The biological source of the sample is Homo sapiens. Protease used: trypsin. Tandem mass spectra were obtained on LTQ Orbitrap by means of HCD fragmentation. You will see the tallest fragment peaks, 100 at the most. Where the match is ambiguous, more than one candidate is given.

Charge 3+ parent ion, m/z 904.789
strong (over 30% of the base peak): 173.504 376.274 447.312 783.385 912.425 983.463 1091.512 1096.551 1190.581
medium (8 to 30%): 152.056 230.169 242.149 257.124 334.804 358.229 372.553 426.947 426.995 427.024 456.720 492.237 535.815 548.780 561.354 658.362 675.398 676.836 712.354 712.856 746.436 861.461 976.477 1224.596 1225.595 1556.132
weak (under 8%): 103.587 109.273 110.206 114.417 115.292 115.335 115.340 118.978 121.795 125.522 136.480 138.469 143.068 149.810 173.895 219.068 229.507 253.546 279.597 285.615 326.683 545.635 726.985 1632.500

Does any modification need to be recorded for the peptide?
Yes, the peptide has a TMT 6/10/11-plex tag on the N-terminus, deamidation on Q5 and a TMT 6/10/11-plex tag on K20.

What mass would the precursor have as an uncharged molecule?
2711.345 Da. Working: subtract the proton mass 1.00728 from the m/z, then multiply by 3.

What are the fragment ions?
376.27 y1; 447.31 y2; 561.35 y3; 675.40 y4; 746.44 y5; 861.46 y6; 1091.51 y8; 1190.58 y9; 358.23 b1; 783.39 b4; 912.43 b5; 983.46 b6; 1096.55 b7; 1224.60 b8; 242.15 int. LQ; 257.12 int. QQ; 230.17 whole tag; 1225.60 b8+i

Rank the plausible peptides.
[TMT6plex]-QFYDQ[Deamidated]ALQQAVVDDDANNAK[TMT6plex]
ID confidence: 99%

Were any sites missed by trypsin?
None were missed.

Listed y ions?
y1, y2, y3, y4, y5, y6, y8 and y9.